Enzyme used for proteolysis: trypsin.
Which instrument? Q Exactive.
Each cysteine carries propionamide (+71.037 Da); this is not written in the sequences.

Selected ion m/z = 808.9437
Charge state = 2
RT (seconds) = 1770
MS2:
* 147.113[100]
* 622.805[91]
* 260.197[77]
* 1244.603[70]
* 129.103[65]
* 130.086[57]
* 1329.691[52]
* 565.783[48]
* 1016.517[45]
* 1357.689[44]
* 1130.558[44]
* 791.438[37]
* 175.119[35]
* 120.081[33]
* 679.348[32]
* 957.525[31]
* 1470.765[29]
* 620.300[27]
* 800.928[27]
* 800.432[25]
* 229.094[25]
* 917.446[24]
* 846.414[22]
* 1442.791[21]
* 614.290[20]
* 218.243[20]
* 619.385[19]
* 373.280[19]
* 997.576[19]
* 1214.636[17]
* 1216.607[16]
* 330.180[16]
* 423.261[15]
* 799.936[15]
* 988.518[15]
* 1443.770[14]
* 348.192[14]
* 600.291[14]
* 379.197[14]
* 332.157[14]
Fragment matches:
- 147.113: y1
- 260.197: y2
- 373.280: y3
- 997.576: y9
- 846.414: b7
- 917.446: b8
- 1016.517: b9
- 1130.558: b10
- 565.783: b10²⁺
- 1244.603: b11
- 622.805: b11²⁺
- 1357.689: b12
- 679.348: b12²⁺
- 1470.765: b13
- 129.103: y1-H2O
- 130.086: y1-NH3
- 614.290: b11-NH3²⁺
- 988.518: a9
- 1216.607: a11
- 1329.691: a12
- 799.936: parent-H2O²⁺
- 800.432: parent-NH3²⁺
- 229.094: internal NN
- 120.081: imm. F
- 800.928: parent-NH3²⁺ M+1
Peptide: FSTQRPEAVNNLLK - near certain, 99%
Modifications: none; Molecular formula: C71H117N21O22; Intensity explained: 77%; Cleavages seen: 8 of 13; Observed mass: 1615.873 Da